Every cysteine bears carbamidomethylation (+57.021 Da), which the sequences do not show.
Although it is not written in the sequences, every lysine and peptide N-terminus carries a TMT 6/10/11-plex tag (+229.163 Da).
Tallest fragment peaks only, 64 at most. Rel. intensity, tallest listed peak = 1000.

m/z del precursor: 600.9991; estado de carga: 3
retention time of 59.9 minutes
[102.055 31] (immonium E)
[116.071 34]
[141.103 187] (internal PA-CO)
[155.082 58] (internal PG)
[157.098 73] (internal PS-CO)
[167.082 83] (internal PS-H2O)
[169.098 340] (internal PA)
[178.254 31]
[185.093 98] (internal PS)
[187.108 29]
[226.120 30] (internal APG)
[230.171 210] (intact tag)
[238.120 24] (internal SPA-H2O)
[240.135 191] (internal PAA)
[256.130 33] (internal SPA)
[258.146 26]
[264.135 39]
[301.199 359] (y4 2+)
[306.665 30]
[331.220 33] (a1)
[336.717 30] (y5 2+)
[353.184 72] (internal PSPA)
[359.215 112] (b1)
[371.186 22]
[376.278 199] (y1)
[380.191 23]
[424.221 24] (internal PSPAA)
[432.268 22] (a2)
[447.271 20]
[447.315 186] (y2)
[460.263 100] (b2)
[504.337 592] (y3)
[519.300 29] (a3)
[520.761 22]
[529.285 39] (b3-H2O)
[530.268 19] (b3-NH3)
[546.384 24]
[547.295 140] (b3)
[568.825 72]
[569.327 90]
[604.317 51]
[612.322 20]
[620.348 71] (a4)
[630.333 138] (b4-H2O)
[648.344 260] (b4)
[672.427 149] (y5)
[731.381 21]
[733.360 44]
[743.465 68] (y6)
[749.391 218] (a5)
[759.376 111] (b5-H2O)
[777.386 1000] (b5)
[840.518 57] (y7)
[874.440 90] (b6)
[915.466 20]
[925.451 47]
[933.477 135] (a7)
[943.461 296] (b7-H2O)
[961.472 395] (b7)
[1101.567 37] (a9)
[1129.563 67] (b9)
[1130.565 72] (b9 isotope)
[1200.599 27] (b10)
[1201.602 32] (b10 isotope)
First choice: Q[+0.9840]TSTEPSPAAPGAK
Est. probability: 0.99
Mods: deamidation on Q1; Formula: C72[13C]8H131N17[15N]2O27; Theoretical neutral mass: 1799.9671 Da; Mass error: +4.6 ppm; Explained intensity: 91%; Cleavages seen: 13 of 13; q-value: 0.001; From protein: Electron transfer flavoprotein alpha/beta-subunit (Dhaf_2775, B8FX80); Residues: 68-81; Species: Desulfitobacterium hafniense; Measured neutral mass: 1799.975 Da; Stretches of unproven order: none

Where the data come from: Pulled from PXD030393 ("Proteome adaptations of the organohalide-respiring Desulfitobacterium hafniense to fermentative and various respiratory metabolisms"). Organism of origin: Desulfitobacterium hafniense DCB-2. Conditions of this sample: strain: DCB-2; material: cells; extract: OFF-Gel peptide fraction; fraction: 02. Enzyme: trypsin. Spectra from Orbitrap Fusion Lumos, fragmentation method HCD.